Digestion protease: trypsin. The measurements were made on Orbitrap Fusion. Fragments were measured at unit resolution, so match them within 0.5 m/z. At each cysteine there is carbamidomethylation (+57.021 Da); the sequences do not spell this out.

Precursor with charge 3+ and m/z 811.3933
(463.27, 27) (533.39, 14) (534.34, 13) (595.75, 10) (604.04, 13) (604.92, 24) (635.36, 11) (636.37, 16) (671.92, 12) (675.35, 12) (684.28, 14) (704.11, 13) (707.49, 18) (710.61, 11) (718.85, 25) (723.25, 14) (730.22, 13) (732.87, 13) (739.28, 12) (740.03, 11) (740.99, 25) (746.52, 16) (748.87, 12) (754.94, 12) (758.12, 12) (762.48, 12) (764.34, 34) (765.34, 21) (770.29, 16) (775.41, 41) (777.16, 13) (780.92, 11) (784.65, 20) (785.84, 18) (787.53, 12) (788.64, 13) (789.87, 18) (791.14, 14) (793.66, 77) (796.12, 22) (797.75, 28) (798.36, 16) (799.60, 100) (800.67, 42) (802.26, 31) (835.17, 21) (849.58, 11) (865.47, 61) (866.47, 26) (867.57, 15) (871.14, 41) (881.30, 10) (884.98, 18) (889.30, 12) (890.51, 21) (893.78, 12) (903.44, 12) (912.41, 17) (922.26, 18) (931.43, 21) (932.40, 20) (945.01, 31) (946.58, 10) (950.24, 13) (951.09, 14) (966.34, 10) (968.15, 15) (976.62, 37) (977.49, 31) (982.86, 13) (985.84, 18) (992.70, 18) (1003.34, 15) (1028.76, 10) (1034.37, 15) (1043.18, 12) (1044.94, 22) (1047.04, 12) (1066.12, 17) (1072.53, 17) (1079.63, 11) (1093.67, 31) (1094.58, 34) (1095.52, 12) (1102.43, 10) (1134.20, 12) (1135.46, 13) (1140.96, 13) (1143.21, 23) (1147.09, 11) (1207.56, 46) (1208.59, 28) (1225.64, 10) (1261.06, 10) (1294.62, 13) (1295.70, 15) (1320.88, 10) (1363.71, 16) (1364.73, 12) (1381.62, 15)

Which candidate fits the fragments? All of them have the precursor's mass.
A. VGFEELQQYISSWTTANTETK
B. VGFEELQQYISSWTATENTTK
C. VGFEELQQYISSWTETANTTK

VGFEELQQYISSWTETANTTK (C). How many b and y ions match? 9 for A, 10 for B and 12 for C.

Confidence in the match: 99%
What each peak is: 463.27 is y_4 | 534.34 is y_5 | 635.36 is y_6 | 764.34 is y_7 | 865.47 is y_8 | 1225.64 is y_11 | 675.35 is b_6 | 931.43 is b_8 | 1094.58 is b_9 | 1207.56 is b_10 | 1294.62 is b_11 | 1381.62 is b_12 | 784.65 is b_13++ | 835.17 is b_14++ | 950.24 is b_16++ | 1363.71 is b_12-H2O | 976.62 is b_17-H2O++ | 775.41 is b_13-H2O++ or a_7 | 765.34 is y_7 iso1 | 866.47 is y_8 iso1 | 1095.52 is b_9 iso1 | 1208.59 is b_10 iso1 | 1364.73 is b_12-H2O iso1